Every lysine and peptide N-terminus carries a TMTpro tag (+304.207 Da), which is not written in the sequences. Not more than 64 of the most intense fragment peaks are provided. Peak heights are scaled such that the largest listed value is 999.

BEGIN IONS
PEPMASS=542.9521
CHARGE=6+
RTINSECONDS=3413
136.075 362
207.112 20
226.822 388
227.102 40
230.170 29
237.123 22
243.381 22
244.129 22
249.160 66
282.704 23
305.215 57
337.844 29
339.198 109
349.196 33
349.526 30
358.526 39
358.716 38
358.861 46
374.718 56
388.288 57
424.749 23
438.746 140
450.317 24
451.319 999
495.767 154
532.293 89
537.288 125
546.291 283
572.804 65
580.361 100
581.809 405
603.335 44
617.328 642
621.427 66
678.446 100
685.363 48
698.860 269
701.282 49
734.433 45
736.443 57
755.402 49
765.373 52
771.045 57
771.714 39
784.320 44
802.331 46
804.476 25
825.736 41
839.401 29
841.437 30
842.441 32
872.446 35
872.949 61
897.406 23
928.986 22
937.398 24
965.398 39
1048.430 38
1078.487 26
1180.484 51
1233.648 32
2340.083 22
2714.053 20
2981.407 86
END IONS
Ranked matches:
1. RTDAQNTAAYIGN(+0.98)GDRAETYTGGLK (fairly high, 90%)
Calculated monoisotopic mass: 3251.6668 Da
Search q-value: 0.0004
Order not fixed by the main ion series: R1-D3, G12-T19, Y20-T21
Annotation: 136.075: imm(Y); 244.129: int. TAA; 282.704: y2++; 305.215: whole tag; 339.198: b3++; 374.718: b4++; 438.746: b5++; 451.319: y1; 495.767: b6++; 537.288: b7-H2O++; 546.291: b7++; 572.804: b8-H2O++; 581.809: b8++; 617.328: b9++; 621.427: y3; 678.446: y4; 698.860: b10++; 755.402: b11++; 771.045: b19+++; 872.446: y14++; 872.949: y14++ iso1; 928.986: y15++; 1233.648: b9

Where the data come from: Digest: trypsin. The mass spectrometer was Orbitrap Fusion Lumos.